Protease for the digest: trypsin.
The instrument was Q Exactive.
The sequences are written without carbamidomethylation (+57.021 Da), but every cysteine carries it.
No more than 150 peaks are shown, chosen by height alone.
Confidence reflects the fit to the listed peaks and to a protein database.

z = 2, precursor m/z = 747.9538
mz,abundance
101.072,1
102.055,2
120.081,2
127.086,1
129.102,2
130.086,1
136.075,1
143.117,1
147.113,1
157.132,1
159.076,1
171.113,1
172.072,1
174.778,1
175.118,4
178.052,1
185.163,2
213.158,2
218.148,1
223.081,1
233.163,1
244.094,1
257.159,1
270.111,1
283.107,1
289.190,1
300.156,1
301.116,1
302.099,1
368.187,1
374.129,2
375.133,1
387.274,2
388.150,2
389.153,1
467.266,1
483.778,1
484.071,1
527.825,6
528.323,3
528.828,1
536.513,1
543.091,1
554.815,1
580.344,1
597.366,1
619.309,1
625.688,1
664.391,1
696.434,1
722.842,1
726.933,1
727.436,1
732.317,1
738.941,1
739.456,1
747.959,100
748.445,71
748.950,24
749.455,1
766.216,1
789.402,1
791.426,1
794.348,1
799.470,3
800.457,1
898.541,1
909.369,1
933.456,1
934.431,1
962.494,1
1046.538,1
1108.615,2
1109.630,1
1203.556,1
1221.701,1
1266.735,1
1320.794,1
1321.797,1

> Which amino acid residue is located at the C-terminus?
Arginine, i.e. R.

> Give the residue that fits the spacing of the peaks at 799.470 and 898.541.
For a gap of 99.071, the match is valine (V), with residue mass 99.068.

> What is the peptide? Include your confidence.
LVIDRVPSVEIVR
Certainty: confident

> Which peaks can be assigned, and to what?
[(102.055, "imm. E"), (175.118, "y1"), (185.163, "a2"), (213.158, "b2"), (257.159, "y2-17"), (387.274, "y3"), (527.825, "y9^2+"), (528.323, "y9^2+ iso1"), (528.828, "y9^2+ iso2"), (554.815, "b10^2+"), (580.344, "b5-17"), (597.366, "b5"), (696.434, "b6"), (738.941, "precursor-18^2+"), (799.470, "y7"), (898.541, "y8"), (1108.615, "b10"), (1221.701, "b11"), (1320.794, "b12"), (1321.797, "b12 iso1")]